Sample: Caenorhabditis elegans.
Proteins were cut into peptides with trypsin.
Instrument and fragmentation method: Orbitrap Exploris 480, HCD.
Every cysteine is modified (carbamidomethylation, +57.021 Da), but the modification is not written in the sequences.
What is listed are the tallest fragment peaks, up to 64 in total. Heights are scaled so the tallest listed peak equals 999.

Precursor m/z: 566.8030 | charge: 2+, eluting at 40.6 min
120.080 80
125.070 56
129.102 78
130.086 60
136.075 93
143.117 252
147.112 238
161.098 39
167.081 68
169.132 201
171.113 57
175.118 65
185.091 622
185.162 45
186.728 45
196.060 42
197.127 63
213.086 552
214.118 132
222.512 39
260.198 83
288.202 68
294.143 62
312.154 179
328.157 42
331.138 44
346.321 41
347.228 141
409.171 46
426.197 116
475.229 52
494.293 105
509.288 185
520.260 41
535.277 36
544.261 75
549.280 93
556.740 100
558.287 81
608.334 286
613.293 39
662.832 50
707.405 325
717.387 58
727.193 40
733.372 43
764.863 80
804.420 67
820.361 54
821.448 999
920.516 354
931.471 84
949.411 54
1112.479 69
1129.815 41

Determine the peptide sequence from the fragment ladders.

For precursor m/z 566.8030 and charge 2+: neutral mass 1131.591 Da.

y series, read from the C-terminus, beginning at water plus a proton (19.018):
y1 147.112: +128.094 = K
y2 260.198: +113.086 = L/I
y3 347.228: +87.030 = S
y4 494.293: +147.065 = F
y5 608.334: +114.041 = N
y6 707.405: +99.071 = V
y7 821.448: +114.043 = N
y8 920.516: +99.068 = V
Final y -> MH+: 212.08 = a gap that fits D + P (order open)

b ions read from the N-terminal end; the starting point is a proton (1.007):
b2 213.086: +212.079 = a gap that fits D + P (order open)
b3 312.154: +99.068 = V
b4 426.197: +114.043 = N

Together the steps give {212.079}VNVNFSLK, with each open stretch written as its mass. L stands for leucine or isoleucine, which have the same mass.

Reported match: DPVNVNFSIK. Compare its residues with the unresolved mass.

- DP: calculated 212.080, observed 212.079
Its calculated mass is 1131.592 Da, and the precursor gives 1131.591.

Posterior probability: 0.99
Ion assignments: {"120.08": "imm(F)", "129.10": "y1-H2O", "130.09": "y1-NH3", "147.11": "y1", "169.13": "int. PV-CO", "185.09": "a2", "197.13": "int. PV", "213.09": "b2", "214.12": "int. VN", "260.20": "y2", "294.14": "b3-H2O", "312.15": "b3", "328.16": "int. NVN", "347.23": "y3", "409.17": "b4-NH3", "426.20": "b4", "475.23": "int. NVNF", "494.29": "y4", "509.29": "y9++", "558.29": "prec-NH3++", "608.33": "y5", "707.41": "y6", "804.42": "y7-NH3", "821.45": "y7", "920.52": "y8"}